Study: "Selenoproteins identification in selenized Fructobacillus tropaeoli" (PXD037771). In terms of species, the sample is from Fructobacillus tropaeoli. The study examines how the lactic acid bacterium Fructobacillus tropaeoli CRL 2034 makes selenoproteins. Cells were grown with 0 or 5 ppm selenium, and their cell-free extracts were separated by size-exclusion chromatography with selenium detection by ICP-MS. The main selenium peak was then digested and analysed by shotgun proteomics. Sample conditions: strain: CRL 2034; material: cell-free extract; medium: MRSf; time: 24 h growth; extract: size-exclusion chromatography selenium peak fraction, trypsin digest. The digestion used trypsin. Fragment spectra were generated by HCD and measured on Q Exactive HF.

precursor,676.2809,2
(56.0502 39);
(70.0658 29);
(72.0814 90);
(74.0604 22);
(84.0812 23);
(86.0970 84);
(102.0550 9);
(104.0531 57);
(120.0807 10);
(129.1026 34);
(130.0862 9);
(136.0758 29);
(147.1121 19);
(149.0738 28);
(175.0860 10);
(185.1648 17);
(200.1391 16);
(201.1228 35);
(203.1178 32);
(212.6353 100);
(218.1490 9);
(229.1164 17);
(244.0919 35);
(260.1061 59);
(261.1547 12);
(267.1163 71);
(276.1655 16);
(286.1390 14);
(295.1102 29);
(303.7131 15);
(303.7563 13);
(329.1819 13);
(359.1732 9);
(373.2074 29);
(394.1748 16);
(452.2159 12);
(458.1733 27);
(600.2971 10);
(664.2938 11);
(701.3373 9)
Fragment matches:
147.1121	y1 +K
218.1490	y2 +A
452.2159	y4 +SM[Oxidation]
664.2938	y6 +PD
295.1102	b2 +M[Oxidation]F
458.1733	b3 +Y
129.1026	y1-H2O
130.0862	y1-NH3
200.1391	y2-H2O
201.1228	y2-NH3
600.2971	y6-CH4SO
394.1748	b3-CH4SO
267.1163	a2
70.0658	immonium P
74.0604	immonium T
84.0812	immonium K-NH3
102.0550	immonium E
104.0531	immonium M
120.0807	immonium F
136.0758	immonium Y
Peptide: M[Oxidation]FYETPDSM[Oxidation]AK
Certainty: 99%
Molecular formula: C58H86N12O21S2 | Precursor mass error: +0.0 ppm | Share of listed intensity explained: 43% | Cleavages seen: 6 of 10 | Measured neutral mass: 1350.547 Da